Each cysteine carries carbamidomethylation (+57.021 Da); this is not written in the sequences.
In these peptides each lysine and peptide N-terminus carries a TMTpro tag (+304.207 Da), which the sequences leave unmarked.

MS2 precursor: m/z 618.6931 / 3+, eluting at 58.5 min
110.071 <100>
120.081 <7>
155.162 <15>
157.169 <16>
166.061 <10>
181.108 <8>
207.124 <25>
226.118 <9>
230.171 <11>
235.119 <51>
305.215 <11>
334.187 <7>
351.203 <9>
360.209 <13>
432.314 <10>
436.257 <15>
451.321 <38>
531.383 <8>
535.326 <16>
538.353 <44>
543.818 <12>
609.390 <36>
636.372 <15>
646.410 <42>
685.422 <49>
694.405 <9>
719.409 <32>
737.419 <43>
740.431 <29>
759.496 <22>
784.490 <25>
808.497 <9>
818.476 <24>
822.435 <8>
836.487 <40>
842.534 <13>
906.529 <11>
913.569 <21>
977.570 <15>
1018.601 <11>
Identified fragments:
110.071  immonium H
235.119  int(PH)
685.422  y3
538.353  y2
737.419  b4
836.487  b5
451.321  y1
719.409  b4-H2O
207.124  int(PH-CO)
784.490  y4
818.476  b5-H2O
535.326  b2
436.257  b1
636.372  b3
1018.601  y6
305.215  intact tag
808.497  a5
334.187  int(VPH)
120.081  immonium F
Candidates, best first:
  MVTTVPHVFSK, probable
Calculated monoisotopic mass: 1853.0730 Da; Mass error: -8.4 ppm; Bond coverage: 9 of 10; Order not fixed by the main ion series: P6-H7

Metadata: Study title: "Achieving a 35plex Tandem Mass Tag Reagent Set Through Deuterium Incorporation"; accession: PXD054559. Sample origin: Homo sapiens. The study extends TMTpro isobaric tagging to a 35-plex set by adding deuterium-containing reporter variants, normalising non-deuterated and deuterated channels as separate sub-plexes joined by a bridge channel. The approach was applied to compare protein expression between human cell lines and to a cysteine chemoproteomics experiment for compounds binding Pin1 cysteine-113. Recorded for this sample: material: cells. The peptides come from proteins digested with trypsin. The peptide ions were fragmented by HCD.